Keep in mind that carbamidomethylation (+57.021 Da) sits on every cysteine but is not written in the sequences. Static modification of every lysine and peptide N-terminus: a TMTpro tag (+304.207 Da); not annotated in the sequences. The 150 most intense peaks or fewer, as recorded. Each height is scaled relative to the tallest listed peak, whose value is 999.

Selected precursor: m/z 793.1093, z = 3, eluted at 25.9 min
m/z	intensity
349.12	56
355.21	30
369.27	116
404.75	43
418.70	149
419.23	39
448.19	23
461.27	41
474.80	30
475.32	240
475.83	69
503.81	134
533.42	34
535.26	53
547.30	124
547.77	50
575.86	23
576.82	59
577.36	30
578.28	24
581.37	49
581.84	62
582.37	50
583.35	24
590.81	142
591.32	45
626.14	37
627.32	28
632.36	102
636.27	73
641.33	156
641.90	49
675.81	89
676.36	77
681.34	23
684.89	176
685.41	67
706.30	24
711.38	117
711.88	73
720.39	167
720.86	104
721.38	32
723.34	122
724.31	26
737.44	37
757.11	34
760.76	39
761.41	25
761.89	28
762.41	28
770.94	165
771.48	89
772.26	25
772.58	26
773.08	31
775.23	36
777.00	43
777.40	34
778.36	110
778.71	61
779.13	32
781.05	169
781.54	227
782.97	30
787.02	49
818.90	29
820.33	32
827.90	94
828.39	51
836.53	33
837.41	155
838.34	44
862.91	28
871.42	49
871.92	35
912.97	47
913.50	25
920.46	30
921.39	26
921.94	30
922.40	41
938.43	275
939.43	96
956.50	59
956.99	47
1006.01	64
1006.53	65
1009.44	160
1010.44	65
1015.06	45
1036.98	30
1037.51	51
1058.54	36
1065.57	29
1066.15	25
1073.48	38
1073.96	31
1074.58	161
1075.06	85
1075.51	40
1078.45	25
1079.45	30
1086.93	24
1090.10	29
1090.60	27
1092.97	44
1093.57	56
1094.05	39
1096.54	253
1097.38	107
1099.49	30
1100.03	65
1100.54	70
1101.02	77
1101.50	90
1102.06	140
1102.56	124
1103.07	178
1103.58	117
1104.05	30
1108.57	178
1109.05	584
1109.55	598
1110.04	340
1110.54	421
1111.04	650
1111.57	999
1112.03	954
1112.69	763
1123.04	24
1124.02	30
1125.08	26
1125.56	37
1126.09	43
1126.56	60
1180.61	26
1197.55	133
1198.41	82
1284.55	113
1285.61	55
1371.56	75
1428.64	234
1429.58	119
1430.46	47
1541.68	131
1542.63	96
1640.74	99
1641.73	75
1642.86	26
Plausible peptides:
1. KVLGSSTSATNSTSVSSR (99%)
PTMs: only the fixed ones | Elemental formula: C86[13C]14H175N25[15N]4O36 | Calculated mass: 2376.3106 Da | Mass error: -1.9 ppm | Backbone bonds with an ion: 17 of 17 | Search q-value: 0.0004 | Protein's organism: Homo sapiens | Neutral mass: 2376.306 Da | Residues the ladder does not order: none
Peak assignments:
  349.12 y(3)
  369.27 b(1)^2
  418.70 b(2)^2
  448.19 y(4)
  475.32 b(3)^2
  503.81 b(4)^2
  535.26 y(5)
  547.30 b(5)^2
  636.27 y(6)
  641.33 b(7)^2
  684.89 b(8)^2
  711.38 b(9)-18^2
  720.39 b(9)^2
  723.34 y(7)
  724.31 y(7) 13C
  737.44 b(1)
  770.94 b(10)^2
  827.90 b(11)^2
  836.53 b(2)
  837.41 y(8)
  838.34 y(8) 13C
  938.43 y(9)
  939.43 y(9) 13C
  1009.44 y(10)
  1010.44 y(10) 13C
  1015.06 b(15)^2
  1058.54 b(16)^2
  1096.54 y(11)
  1097.38 y(11) 13C
  1102.06 b(17)^2
  1197.55 y(12)
  1198.41 y(12) 13C
  1284.55 y(13)
  1285.61 y(13) 13C
  1371.56 y(14)
  1428.64 y(15)
  1429.58 y(15) 13C
  1541.68 y(16)
  1542.63 y(16) 13C
  1640.74 y(17)
  1641.73 y(17) 13C

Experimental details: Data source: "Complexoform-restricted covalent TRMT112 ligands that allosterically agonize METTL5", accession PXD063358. Sample: Homo sapiens. The sample: strain: Ramos; material: cells; extract: streptavidin enrichment of probe-labelled proteins (protein-directed ABPP); method: TMT multiplex, MS3, Orbitrap; multiplexed conditions: DMSO or competitors FWG-1A, FWG-1B, FWG-2A, FWG-2B (50 µM, 3 h) followed by alkyne probes FWG-3A, FWG-3B, FWG-4A, FWG-4B (10 µM, 1 h); fraction: 10. The proteins were cleaved with trypsin. Ion dissociation was performed by CID. Low-resolution MS/MS; allow 0.5 m/z on fragment masses.